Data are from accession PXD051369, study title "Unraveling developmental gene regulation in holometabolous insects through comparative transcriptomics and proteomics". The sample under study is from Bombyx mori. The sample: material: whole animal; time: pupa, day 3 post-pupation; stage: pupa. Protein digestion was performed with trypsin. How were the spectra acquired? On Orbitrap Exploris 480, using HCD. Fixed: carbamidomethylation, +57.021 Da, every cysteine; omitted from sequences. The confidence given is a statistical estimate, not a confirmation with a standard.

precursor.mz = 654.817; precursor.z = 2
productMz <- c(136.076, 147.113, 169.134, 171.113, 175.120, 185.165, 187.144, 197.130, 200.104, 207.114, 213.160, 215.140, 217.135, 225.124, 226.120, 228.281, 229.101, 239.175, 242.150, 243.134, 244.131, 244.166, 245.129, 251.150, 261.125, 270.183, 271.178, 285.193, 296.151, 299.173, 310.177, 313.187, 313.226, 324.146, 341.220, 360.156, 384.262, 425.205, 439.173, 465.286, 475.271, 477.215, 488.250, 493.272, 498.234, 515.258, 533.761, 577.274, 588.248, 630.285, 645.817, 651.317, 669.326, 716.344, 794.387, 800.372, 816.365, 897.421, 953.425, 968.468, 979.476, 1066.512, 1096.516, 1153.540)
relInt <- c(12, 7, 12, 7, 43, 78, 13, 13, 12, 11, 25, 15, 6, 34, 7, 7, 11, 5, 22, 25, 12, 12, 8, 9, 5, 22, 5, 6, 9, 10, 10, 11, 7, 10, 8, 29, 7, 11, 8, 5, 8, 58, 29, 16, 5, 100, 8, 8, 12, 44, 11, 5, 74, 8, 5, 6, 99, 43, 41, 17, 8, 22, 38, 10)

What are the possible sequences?
[Acetyl]-ISIHWDGPADR
Match probability: 0.85

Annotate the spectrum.
175.12 -> y(1) | 215.14 -> a(2) | 225.12 -> b(2)-H2O | 226.12 -> GPA internal | 243.13 -> b(2) | 251.15 -> IH internal | 296.15 -> HW-CO internal | 324.15 -> HW internal | 439.17 -> HWD internal | 475.27 -> b(4)-H2O | 477.22 -> y(8)^2 | 498.23 -> y(5)-NH3 | 515.26 -> y(5) | 533.76 -> y(9)^2 | 577.27 -> y(10)^2 | 630.29 -> y(6) | 645.82 -> precursor-H2O^2 | 794.39 -> b(6) | 816.37 -> y(7) | 953.43 -> y(8) | 1066.51 -> y(9) | 1153.54 -> y(10)